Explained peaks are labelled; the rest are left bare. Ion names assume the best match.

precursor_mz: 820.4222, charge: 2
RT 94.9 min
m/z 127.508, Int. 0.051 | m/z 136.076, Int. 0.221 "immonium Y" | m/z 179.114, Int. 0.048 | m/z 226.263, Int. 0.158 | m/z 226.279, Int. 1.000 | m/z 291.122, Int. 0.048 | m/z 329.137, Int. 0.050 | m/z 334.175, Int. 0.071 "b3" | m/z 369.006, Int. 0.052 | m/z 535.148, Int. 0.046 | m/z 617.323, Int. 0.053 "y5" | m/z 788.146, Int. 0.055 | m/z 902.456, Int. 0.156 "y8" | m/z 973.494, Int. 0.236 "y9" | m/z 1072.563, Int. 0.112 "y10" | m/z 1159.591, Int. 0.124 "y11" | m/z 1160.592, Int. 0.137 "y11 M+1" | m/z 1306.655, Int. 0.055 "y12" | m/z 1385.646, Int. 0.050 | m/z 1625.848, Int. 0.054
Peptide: VAYFSVAGLDEEALR [90%]
PTMs: none | Theoretical neutral mass: 1638.8253 Da | Matched intensity: 42% | Bonds covered: 6 of 14 | Protein match: tRNA ligase phosphodiesterase domain-containing protein (CHLRE_07g352800v5, A0A2K3DLH3) | Protein's organism: Chlamydomonas reinhardtii | Order taken from the database: V1-Y3, G8-D10, E11-R15

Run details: Species in the dataset: Synechocystis sp. PCC 6803 and Chlamydomonas reinhardtii. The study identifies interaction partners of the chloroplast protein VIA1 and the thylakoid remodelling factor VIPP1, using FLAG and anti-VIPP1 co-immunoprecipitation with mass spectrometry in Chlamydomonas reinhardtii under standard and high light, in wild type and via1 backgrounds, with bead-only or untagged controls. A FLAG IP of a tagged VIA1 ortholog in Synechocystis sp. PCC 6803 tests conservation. Digestion enzyme: trypsin. Fragmentation was carried out by HCD.